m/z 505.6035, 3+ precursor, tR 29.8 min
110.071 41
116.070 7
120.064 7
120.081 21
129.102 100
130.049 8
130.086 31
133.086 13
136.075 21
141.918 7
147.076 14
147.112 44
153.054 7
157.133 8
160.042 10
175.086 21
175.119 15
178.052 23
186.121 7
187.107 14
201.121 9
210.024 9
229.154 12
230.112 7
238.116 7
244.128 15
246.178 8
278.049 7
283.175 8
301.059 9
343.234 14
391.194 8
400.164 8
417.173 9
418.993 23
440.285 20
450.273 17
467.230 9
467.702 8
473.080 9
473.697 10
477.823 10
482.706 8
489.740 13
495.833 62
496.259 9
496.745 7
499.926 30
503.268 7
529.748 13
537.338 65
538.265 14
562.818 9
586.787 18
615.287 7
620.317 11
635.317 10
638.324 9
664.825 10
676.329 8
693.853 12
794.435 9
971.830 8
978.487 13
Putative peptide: KFDKW(ox)QEPPPVK
P(correct): 0.75
Neutral mass: 1513.789 Da
Fragment assignments: 120.081 = immonium F, 129.102 = y1-H2O+, 130.086 = y1-NH3+, 147.112 = y1+, 229.154 = y2-NH3+, 246.178 = y2+, 343.234 = y3+, 391.194 = b3+, 440.285 = y4+, 489.740 = b7++, 499.926 = prec-NH3+++, 529.748 = b8-NH3++, 537.338 = y5+, 538.265 = b8++, 562.818 = y9++, 586.787 = b9++, 620.317 = y10++, 635.317 = b10++, 676.329 = b11-NH3++, 693.853 = y11++, 794.435 = y7+, 978.487 = b7+

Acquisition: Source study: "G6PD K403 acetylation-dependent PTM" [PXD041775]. Material from Homo sapiens was analysed. Experimental condition: strain: HEK293T; material: immunoprecipitated Flag-tagged G6PD (gel band); extract: anti-Flag immunoprecipitation, in-gel tryptic digest. enzyme=trypsin. The spectra come from Q Exactive, and fragmentation was by HCD.